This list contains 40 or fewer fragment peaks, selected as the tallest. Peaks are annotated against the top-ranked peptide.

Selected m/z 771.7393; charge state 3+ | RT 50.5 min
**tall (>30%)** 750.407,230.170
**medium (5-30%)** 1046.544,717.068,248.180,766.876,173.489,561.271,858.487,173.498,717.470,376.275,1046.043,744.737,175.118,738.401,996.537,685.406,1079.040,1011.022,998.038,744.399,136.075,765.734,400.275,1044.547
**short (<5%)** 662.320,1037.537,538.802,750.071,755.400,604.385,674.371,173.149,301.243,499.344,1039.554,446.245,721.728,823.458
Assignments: 230.17: whole tag, 376.28: y1+, 446.25: b2+, 561.27: b3+, 604.39: y2+, 717.47: y3+, 750.41: prec-CH4SO+++, 765.73: prec-H2O+++
Proposed peptide: (tmt)-SEDEM(ox)K(tmt)ASEDLK(succ)K(tmt)
Reliability: weak
Other possibilities: none close

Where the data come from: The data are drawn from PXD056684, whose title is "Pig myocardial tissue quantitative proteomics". Source species: Sus scrofa domesticus. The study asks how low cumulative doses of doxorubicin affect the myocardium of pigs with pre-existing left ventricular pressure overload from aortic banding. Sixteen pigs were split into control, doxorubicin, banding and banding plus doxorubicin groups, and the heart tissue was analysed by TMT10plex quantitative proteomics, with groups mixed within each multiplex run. Peptides were generated by digestion with trypsin. Fragmentation: HCD; instrument: Orbitrap Fusion.